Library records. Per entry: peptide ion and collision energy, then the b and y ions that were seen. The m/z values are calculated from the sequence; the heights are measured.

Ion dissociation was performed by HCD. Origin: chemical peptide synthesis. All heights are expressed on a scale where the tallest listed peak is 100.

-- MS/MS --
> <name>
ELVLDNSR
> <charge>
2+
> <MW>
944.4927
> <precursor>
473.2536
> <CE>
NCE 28
175.119, 12 = y1
243.134, 53 = b2
262.151, 18 = y2
302.656, 13 = y5(2+)
342.202, 9 = b3
376.194, 19 = y3
491.221, 86 = y4
604.305, 100 = y5
703.373, 65 = y6

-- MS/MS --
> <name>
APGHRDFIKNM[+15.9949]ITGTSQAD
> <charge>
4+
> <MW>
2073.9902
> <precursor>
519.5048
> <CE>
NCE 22
134.045, 46 = y1
169.097, 1 = b2
205.082, 28 = y2
447.733, 2 = b8(2+)
518.933, 100 = b14(3+)
552.616, 19 = b15(3+)
581.626, 34 = b16(3+)
624.312, 30 = b17(3+)
642.319, 6 = b11(2+)
647.992, 16 = b18(3+)
698.861, 5 = b12(2+)
749.385, 4 = b13(2+)
777.896, 3 = b14(2+)
828.420, 7 = b15(2+)
871.936, 8 = b16(2+)
935.965, 4 = b17(2+)

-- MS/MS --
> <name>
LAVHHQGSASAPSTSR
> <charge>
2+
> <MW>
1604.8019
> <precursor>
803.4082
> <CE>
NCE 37
175.119, 10 = y1
185.128, 12 = b2
262.151, 8 = y2
421.256, 32 = b4
547.283, 20 = y5
558.315, 23 = b5
593.284, 28 = y12(2+)
618.321, 9 = y6
661.813, 28 = y13(2+)
705.353, 12 = y7
776.390, 8 = y8
863.422, 11 = y9
920.443, 100 = y10
1048.502, 99 = y11
1185.561, 99 = y12